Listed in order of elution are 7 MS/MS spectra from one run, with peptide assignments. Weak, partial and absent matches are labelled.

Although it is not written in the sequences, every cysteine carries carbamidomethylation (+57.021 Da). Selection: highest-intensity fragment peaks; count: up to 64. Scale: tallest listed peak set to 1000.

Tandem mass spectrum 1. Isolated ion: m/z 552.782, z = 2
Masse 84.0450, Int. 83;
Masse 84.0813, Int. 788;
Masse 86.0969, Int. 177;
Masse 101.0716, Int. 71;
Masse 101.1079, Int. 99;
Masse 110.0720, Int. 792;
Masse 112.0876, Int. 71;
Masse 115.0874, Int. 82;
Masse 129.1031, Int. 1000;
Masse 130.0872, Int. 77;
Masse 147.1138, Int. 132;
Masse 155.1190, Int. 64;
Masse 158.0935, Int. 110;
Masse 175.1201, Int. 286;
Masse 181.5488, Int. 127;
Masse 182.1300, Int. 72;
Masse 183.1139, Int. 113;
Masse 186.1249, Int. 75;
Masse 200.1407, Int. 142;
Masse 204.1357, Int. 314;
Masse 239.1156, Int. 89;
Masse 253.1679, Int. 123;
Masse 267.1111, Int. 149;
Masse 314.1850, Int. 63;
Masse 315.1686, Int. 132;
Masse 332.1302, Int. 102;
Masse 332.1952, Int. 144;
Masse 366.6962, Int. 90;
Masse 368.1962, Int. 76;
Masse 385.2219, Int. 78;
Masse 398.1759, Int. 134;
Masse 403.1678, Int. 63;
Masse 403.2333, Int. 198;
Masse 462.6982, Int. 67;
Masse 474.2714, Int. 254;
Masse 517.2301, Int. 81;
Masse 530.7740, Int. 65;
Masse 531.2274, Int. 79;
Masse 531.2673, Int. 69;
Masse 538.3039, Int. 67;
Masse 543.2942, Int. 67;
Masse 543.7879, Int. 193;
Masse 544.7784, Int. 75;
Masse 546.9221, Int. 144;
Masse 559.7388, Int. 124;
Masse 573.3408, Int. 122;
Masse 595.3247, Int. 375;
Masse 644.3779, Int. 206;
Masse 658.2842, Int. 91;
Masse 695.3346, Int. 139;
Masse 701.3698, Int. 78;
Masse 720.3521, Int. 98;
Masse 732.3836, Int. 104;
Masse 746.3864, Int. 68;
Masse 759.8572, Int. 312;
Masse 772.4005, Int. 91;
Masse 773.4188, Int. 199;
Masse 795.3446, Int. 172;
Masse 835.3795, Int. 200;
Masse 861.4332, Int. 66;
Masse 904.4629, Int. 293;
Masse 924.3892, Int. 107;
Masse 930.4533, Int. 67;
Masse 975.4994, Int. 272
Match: IRDVQCTGR (high, 90%)
Calculated monoisotopic mass: 1103.5506 Da
Bonds covered: 3 of 8
Residues the ladder does not order: I1-R2, V4-G8
Fragment ions:
* 84.0450 = immonium Q-NH3
* 86.0969 = immonium L/I
* 101.0716 = immonium Q
* 112.0876 = immonium R-NH3
* 158.0935 = y1-NH3
* 175.1201 = y1
* 253.1679 = b2-NH3
* 368.1962 = b3-NH3
* 385.2219 = b3
* 595.3247 = b5-NH3
* 720.3521 = y6
* 835.3795 = y7
* 930.4533 = b8
Apparently also in the isolation window: KAMEAVAAQGK (2+, m/z 552.30): y1 147.1138, b2 200.1407, y2 204.1357, y3 332.1952, y4 403.2333, y5 474.2714, b5 531.2673, y6 573.3408, y7 644.3779, b7 701.3698, y8 773.4188, y9 904.4629, y10 975.4994

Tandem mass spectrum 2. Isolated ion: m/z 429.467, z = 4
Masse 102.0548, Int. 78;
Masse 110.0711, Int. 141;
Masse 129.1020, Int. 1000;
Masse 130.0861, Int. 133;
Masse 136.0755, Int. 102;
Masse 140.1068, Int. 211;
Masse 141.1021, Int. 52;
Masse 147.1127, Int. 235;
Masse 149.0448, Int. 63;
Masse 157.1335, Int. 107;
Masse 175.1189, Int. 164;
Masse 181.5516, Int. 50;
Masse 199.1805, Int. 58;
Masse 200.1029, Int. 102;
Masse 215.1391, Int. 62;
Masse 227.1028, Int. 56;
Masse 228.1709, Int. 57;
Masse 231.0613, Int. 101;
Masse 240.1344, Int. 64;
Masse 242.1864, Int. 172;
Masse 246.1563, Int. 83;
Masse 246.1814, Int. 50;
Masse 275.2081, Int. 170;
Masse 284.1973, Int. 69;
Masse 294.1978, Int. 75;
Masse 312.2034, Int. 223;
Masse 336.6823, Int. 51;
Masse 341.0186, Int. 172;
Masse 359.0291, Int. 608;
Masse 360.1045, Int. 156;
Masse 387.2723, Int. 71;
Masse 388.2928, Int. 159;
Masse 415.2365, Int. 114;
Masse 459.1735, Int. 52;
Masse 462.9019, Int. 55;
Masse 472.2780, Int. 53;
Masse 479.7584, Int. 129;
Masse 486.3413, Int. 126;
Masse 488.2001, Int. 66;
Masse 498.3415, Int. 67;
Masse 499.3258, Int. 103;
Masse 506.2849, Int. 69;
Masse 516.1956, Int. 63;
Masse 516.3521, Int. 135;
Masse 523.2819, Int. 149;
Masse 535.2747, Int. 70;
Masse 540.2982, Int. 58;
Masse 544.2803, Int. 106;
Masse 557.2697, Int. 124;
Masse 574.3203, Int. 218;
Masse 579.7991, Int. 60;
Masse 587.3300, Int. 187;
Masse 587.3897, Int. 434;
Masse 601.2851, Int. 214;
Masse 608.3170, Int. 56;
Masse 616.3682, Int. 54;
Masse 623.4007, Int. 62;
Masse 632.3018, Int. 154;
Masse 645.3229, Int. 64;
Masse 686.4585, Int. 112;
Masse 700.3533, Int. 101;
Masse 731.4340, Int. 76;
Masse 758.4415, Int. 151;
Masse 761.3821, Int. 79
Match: RAAEEAEEARVQAER (high, 90%)
Calculated monoisotopic mass: 1713.8394 Da
Bonds covered: 5 of 14
Residues the ladder does not order: R1-E5, A9-E14
Fragment ions:
* 102.0548 = immonium E
* 175.1189 = y1
* 415.2365 = y7 2+
* 479.7584 = y8 2+
* 535.2747 = y9-H2O 2+
* 544.2803 = y9 2+
* 557.2697 = b5
* 579.7991 = y10 2+
Apparently also in the isolation window: LKDDEVAQLKK (3+, m/z 429.58): y1 147.1127, b2 242.1864, y2 275.2081, y3 388.2928, y4 516.3521, y5 587.3897, b5 601.2851, y6 686.4585, b6 700.3533

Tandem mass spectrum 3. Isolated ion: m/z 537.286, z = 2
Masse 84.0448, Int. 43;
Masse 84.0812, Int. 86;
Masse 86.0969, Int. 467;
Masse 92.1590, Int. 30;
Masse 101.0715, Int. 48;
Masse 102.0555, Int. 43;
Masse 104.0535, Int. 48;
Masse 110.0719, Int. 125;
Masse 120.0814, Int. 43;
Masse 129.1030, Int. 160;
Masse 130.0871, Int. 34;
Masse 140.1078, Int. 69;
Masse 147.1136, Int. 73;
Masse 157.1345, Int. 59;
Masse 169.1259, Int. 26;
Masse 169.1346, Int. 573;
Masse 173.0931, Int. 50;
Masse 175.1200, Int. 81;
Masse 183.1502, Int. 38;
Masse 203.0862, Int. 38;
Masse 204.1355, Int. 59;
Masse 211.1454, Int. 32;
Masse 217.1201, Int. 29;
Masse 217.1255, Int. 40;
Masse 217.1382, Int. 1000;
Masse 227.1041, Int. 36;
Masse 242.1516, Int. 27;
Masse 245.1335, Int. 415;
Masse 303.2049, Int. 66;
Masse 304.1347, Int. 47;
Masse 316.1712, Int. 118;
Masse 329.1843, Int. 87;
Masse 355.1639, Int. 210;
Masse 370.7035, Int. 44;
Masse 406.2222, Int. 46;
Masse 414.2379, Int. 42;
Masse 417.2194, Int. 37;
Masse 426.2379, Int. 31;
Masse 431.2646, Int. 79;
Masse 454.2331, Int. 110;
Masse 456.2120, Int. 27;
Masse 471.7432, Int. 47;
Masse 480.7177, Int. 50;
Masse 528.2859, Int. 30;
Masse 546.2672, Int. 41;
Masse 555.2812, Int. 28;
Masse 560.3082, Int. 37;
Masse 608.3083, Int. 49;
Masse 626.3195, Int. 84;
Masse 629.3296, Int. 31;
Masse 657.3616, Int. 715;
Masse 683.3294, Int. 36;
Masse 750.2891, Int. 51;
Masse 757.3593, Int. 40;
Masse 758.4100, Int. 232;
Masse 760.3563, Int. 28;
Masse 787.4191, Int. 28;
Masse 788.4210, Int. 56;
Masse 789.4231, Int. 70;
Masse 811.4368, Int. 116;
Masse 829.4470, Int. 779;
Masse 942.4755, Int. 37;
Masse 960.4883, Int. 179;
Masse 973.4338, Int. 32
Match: IMATPEQVGK (very high, 99%)
Calculated monoisotopic mass: 1072.5587 Da
Bonds covered: 9 of 9
Residues the ladder does not order: none
Fragment ions:
* 84.0448 = immonium E-H2O
* 84.0812 = immonium K-NH3
* 86.0969 = immonium L/I
* 101.0715 = immonium Q
* 102.0555 = immonium E
* 104.0535 = immonium M
* 129.1030 = y1-H2O
* 130.0871 = y1-NH3
* 147.1136 = y1
* 173.0931 = int(AT)
* 203.0862 = int(MA)
* 204.1355 = y2
* 217.1382 = a2
* 227.1041 = int(PE)
* 245.1335 = b2
* 303.2049 = y3
* 304.1347 = int(MAT)
* 316.1712 = b3
* 329.1843 = y6 2+
* 355.1639 = int(PEQ)
* 370.7035 = y7-H2O 2+
* 406.2222 = y8-H2O 2+
* 414.2379 = y4-NH3
* 417.2194 = b4
* 431.2646 = y4
* 454.2331 = int(PEQV)
* 456.2120 = int(TPEQ)
* 471.7432 = y9-H2O 2+
* 528.2859 = parent-H2O 2+
* 560.3082 = y5
* 657.3616 = y6
* 758.4100 = y7
* 811.4368 = y8-H2O
* 829.4470 = y8
* 942.4755 = y9-H2O
* 960.4883 = y9

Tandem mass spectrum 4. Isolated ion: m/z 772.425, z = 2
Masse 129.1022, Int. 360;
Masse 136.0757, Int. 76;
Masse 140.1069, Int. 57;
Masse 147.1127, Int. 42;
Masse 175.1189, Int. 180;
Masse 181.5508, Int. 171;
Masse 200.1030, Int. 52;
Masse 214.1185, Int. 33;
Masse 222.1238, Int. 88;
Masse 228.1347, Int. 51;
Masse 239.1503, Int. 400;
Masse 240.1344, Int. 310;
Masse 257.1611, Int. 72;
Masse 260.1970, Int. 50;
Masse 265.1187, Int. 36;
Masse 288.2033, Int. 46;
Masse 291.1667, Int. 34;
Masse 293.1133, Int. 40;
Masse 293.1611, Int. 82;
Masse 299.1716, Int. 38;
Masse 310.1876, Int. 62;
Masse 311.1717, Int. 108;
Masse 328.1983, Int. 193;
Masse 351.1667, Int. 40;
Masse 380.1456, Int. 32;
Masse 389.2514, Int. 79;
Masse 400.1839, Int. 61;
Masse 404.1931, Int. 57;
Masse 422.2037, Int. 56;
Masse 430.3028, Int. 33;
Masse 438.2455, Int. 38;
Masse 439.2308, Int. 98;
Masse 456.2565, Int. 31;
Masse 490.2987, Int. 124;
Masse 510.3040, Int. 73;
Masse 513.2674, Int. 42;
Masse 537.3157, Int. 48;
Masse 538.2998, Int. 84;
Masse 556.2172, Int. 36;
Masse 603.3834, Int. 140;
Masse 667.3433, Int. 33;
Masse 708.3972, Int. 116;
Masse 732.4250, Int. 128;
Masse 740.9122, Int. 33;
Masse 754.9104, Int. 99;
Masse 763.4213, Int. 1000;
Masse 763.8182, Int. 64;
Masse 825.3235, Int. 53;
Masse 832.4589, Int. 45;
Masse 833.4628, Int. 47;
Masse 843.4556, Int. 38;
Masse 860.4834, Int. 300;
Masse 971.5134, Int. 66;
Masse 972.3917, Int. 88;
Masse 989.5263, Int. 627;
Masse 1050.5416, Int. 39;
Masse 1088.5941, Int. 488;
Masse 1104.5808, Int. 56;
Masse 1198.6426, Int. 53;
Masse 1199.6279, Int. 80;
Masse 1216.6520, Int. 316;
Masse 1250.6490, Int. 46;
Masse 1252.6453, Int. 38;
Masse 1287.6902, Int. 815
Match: QKAQVEQELTTLR (very high, 99%)
Calculated monoisotopic mass: 1542.8366 Da
Bonds covered: 12 of 12
Residues the ladder does not order: none
Fragment ions:
* 175.1189 = y1
* 200.1030 = int(AQ)
* 228.1347 = int(QV)
* 239.1503 = b2-H2O
* 240.1344 = b2-NH3
* 257.1611 = b2
* 288.2033 = y2
* 299.1716 = int(AQV)
* 310.1876 = b3-H2O
* 311.1717 = b3-NH3
* 328.1983 = b3
* 389.2514 = y3
* 438.2455 = b4-H2O
* 439.2308 = b4-NH3
* 456.2565 = b4
* 490.2987 = y4
* 537.3157 = b5-H2O
* 538.2998 = b5-NH3
* 603.3834 = y5
* 667.3433 = b6-NH3
* 708.3972 = y12 2+
* 732.4250 = y6
* 763.4213 = parent-H2O 2+
* 843.4556 = y7-NH3
* 860.4834 = y7
* 971.5134 = y8-H2O
* 989.5263 = y8
* 1088.5941 = y9
* 1198.6426 = y10-H2O
* 1199.6279 = y10-NH3
* 1216.6520 = y10
* 1287.6902 = y11

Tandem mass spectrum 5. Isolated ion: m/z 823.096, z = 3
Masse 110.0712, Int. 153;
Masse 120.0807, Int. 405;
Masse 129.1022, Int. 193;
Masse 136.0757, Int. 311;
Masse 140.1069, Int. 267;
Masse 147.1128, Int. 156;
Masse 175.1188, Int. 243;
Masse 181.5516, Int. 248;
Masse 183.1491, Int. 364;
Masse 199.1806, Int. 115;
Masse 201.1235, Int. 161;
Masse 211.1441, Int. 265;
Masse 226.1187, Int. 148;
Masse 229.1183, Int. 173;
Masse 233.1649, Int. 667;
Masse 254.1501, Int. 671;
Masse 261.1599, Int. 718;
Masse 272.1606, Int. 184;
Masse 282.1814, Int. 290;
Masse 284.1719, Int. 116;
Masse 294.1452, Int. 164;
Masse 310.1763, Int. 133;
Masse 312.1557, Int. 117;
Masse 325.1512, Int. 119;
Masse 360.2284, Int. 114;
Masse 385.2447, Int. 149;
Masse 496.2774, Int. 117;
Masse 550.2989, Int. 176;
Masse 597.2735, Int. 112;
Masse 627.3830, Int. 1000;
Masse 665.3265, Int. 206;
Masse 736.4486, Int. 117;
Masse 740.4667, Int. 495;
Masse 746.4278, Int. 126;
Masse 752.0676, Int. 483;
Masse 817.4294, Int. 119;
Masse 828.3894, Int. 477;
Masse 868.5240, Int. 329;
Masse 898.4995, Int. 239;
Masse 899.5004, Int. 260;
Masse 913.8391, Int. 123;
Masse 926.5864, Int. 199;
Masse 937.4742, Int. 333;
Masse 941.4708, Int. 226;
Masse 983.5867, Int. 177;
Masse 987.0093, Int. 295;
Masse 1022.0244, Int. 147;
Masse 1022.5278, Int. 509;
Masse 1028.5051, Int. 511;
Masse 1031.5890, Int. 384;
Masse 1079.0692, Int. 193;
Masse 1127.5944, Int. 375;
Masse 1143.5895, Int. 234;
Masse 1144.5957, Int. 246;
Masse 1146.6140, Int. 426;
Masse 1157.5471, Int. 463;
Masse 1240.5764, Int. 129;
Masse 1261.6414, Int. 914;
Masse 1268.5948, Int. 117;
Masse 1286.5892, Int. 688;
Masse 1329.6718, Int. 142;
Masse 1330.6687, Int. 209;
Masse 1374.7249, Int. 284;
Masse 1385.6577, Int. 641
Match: (ac)-ATPLAVNSAASLWGPYKDIWHK (high, 90%)
Calculated monoisotopic mass: 2466.2696 Da
Bonds covered: 7 of 21
Residues the ladder does not order: A1-P3, V6-L12, G14-W20
Fragment ions:
* 110.0712 = immonium H
* 129.1022 = y1-H2O
* 136.0757 = immonium Y
* 147.1128 = y1
* 284.1719 = y2
* 294.1452 = b3-H2O
* 312.1557 = b3
* 496.2774 = b5
* 1022.0244 = y18 2+
* 1143.5895 = y9
* 1144.5957 = y9 isotope
* 1329.6718 = y10
* 1330.6687 = y10 isotope
Apparently also in the isolation window: IFVEESIYDEFVR (2+, m/z 823.41): y1 175.1188, b2 261.1599, b3 360.2284, y4 550.2989, y5 665.3265, y6 828.3894, y7 941.4708, y8 1028.5051, y9 1157.5471, y10 1286.5892, y11 1385.6577

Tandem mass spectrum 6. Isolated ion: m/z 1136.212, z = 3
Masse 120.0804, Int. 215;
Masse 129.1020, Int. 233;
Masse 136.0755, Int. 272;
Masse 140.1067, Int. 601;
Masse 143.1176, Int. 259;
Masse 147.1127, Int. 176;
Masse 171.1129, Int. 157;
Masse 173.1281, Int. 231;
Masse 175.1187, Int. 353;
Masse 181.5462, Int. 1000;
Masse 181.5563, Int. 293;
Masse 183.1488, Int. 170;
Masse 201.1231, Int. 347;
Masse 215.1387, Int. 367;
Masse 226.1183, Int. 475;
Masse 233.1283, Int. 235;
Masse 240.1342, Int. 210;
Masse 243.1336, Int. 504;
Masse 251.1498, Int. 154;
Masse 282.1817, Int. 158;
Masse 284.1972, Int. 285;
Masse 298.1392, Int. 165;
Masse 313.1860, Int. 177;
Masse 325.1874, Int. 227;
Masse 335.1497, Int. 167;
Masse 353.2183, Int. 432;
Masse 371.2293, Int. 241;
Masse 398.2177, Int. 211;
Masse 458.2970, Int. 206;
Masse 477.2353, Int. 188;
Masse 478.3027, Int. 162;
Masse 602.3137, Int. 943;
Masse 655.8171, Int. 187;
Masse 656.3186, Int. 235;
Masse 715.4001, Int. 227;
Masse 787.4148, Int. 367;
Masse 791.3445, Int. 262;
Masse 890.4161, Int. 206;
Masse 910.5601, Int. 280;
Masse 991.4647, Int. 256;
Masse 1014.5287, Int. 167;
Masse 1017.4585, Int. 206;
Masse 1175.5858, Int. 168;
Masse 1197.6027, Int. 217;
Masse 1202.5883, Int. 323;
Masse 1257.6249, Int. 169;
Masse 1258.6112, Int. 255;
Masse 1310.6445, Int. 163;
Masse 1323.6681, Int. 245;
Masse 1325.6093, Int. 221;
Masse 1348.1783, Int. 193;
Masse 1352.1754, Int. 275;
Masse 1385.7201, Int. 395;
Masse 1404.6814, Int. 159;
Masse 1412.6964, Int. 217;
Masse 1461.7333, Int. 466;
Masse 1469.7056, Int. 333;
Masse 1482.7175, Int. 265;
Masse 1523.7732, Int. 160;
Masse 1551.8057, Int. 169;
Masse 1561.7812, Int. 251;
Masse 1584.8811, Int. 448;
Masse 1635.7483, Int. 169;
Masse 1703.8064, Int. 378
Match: LSDQCTGLQGFLVFHSFGGGTGSGFTSLLMER (low, 60%); alternatively anything else (low, 40%)
Fragment ions:
* 120.0804 = immonium F
* 173.1281 = a2
* 175.1187 = y1
* 201.1231 = b2
* 298.1392 = b3-H2O
* 1197.6027 = y11
* 1202.5883 = y23 2+
* 1257.6249 = y24-H2O 2+
* 1469.7056 = y15
* 1703.8064 = b15

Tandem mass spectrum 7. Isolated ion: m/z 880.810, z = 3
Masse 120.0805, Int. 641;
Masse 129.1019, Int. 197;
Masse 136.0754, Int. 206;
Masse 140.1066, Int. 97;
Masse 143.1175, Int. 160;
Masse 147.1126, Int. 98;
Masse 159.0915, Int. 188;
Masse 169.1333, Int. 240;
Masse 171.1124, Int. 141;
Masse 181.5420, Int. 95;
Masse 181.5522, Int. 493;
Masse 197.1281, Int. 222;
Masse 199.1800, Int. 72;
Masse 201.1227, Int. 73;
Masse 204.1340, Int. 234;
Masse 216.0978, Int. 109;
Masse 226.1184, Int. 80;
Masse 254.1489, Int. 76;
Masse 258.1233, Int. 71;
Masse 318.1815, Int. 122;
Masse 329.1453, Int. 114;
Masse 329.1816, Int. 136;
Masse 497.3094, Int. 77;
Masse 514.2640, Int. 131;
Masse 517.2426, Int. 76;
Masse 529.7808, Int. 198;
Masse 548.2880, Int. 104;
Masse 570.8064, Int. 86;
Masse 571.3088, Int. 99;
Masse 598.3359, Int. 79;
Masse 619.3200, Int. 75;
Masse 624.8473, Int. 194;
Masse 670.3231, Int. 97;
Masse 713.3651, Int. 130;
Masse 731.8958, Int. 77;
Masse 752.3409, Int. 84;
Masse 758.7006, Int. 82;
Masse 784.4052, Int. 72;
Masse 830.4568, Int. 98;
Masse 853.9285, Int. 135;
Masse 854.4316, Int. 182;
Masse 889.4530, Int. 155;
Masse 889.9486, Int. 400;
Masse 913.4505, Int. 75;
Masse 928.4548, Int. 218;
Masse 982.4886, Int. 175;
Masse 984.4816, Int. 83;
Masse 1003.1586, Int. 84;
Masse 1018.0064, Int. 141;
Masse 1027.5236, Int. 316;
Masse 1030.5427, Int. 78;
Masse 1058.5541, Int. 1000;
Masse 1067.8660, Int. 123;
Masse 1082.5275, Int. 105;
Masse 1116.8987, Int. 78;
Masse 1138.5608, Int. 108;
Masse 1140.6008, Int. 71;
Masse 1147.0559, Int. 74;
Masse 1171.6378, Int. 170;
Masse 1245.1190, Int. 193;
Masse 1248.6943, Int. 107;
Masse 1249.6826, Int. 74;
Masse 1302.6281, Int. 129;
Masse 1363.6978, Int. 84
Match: VLQGVNGEMVLSQLLPMAEQLLEK picked at isotope +1 (high, 90%)
Calculated monoisotopic mass: 2638.4074 Da
Bonds covered: 8 of 23
Residues the ladder does not order: V1-V5, N6-M9, S12-L14, P16-M17, A18-E23
Fragment ions:
* 129.1019 = y1-H2O
* 147.1126 = y1
* 329.1453 = int(AEQ)
* 329.1816 = int(LSQ)
* 497.3094 = b5
* 529.7808 = y9 2+
* 670.3231 = int(PMAEQL)
* 830.4568 = y7
* 928.4548 = b9
* 1027.5236 = b10
* 1058.5541 = y9
* 1140.6008 = b11
* 1171.6378 = y10

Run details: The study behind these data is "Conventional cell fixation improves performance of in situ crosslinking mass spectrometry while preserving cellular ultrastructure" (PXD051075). Organisms in this study: Escherichia coli and Homo sapiens. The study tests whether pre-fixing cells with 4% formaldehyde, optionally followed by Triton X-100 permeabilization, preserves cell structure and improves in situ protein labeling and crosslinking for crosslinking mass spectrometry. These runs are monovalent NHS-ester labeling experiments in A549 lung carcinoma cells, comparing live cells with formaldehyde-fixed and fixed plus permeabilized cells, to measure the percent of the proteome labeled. The sample: strain: A549; material: cells; treatment: no fixation; dose: 1 mM labeling reagent; time: 30 min labeling; medium: Ham's F-12K with 10% FBS. Digestion protease: trypsin. Fragmentation by HCD; spectra measured on Orbitrap Eclipse.